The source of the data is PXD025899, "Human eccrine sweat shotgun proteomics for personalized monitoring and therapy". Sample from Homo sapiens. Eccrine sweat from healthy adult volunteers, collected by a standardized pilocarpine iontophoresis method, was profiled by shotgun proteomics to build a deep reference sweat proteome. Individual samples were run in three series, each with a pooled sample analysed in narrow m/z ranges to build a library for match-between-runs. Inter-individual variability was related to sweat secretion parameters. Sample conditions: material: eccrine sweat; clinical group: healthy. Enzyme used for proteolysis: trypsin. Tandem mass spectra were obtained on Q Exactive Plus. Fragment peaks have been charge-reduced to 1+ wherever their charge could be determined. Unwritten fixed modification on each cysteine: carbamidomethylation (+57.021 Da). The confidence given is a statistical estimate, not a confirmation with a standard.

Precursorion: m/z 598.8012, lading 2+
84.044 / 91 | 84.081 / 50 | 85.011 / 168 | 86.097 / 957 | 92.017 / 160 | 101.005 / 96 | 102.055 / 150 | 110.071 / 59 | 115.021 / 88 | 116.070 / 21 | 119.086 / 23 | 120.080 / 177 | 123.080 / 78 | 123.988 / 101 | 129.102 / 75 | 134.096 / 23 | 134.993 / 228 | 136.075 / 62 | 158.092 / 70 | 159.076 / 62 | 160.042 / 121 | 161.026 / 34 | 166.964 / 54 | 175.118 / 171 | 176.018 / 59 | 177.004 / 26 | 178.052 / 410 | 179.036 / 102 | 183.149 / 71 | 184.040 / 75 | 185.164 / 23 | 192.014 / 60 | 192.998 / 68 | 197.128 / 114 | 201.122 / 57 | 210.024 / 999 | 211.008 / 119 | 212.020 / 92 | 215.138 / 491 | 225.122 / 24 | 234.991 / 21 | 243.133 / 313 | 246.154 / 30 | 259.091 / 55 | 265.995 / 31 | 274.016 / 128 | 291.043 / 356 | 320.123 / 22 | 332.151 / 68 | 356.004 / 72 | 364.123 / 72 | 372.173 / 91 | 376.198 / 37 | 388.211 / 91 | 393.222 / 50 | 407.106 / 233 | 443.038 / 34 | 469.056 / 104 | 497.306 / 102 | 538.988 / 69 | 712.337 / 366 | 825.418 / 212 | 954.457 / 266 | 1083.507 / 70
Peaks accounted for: imm L/I at 86.097, a2 at 215.138, y6 at 712.337, b2 at 243.133, y8 at 954.457, y7 at 825.418, imm F at 120.080, y1 at 175.118, imm E at 102.055, imm E-H2O at 84.044, b3 at 372.173, y1-NH3 at 158.092, y9 at 1083.507, y3 at 393.222, y3-NH3 at 376.198, y2 at 246.154, b2-H2O at 225.122, DGF internal at 320.123
Matches:
1. LEEIDGFFAR	99%
PTMs: none; Chemical formula: C55H81N13O17; Matched intensity: 41%; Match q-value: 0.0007; Taxon: Homo sapiens; Observed mass: 1195.588 Da; Order not shown by the fragments: D5-F7